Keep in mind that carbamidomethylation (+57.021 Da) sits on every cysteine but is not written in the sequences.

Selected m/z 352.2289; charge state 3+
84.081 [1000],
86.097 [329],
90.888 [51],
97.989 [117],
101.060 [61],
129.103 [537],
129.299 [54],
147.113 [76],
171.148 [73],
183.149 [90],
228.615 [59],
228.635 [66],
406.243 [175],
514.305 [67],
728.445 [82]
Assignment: KVVTLNRPK (0.90)
Modified residues: none
Precursor mass error: -0.9 ppm
Explained intensity: 74%
Bonds covered: 3 of 8
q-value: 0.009
Protein match: 3-hydroxyisobutyryl-CoA hydrolase, mitochondrial (hach-1, Q19278)
Taxon: Caenorhabditis elegans
Order not fixed by the main ion series: K1-V3, T4-L5, N6-P8
Assigned peaks:
84.081 [1000] immonium K-NH3,
86.097 [329] immonium L/I,
90.888 [51] unassigned,
97.989 [117] unassigned,
101.060 [61] unassigned,
129.103 [537] y1-H2O,
129.299 [54] unassigned,
147.113 [76] y1,
171.148 [73] unassigned,
183.149 [90] unassigned,
228.615 [59] unassigned,
228.635 [66] unassigned,
406.243 [175] unassigned,
514.305 [67] y4,
728.445 [82] y6

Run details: Organism: Caenorhabditis elegans. Recorded for this sample: material: whole animals, neuronal proteins labelled by TurboID; genotype: pkc-1(nj3) loss of function; pan-neuronal TurboID; time: young adult; extract: streptavidin-enriched proteins, total peptides. enzyme=trypsin. Mass spectrometer Q Exactive HF, fragmentation HCD.